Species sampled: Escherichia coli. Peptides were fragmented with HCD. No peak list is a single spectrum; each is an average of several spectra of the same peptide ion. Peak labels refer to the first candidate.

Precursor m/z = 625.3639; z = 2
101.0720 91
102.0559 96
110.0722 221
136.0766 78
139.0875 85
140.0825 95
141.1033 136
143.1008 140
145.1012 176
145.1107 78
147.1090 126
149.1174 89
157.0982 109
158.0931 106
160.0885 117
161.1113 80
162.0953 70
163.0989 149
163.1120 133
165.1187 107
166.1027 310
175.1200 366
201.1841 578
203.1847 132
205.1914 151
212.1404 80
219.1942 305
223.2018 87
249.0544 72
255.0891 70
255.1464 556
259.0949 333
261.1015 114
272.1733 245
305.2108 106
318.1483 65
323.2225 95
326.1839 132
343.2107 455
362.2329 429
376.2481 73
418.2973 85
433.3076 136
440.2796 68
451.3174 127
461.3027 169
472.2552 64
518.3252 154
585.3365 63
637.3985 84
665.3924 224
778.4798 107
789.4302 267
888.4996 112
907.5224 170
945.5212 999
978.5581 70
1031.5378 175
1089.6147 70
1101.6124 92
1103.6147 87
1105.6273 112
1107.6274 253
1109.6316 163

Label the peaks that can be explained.
ion	m/z
y(1) +R	175.1200
y(2) +P	272.1733
y(3) +A	343.2107
y(4) +E	472.2552
y(5) +L	585.3365
y(7) +GF	789.4302
y(8) +V	888.4996
b(1) +[iTRAQ8plex]-G	362.2329
b(2) +V	461.3027
b(3) +G	518.3252
b(4) +F	665.3924
b(5) +L	778.4798
b(6) +E	907.5224
b(7) +A	978.5581
y(1)-NH3	158.0931
y(2)-NH3	255.1464
y(3)-NH3	326.1839
a(2)	433.3076
a(4)	637.3985
Imm-E	102.0559
intact tag	305.2108

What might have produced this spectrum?
1. [iTRAQ8plex]-GVGFLEAPR, 99%

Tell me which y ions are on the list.
y1, y2, y3, y4, y5, y7 and y8.

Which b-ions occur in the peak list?
b1, b2, b3, b4, b5, b6 and b7.

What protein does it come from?
Hydrogenase-2 large chain (hybC, P0ACE0), residues 471 to 479.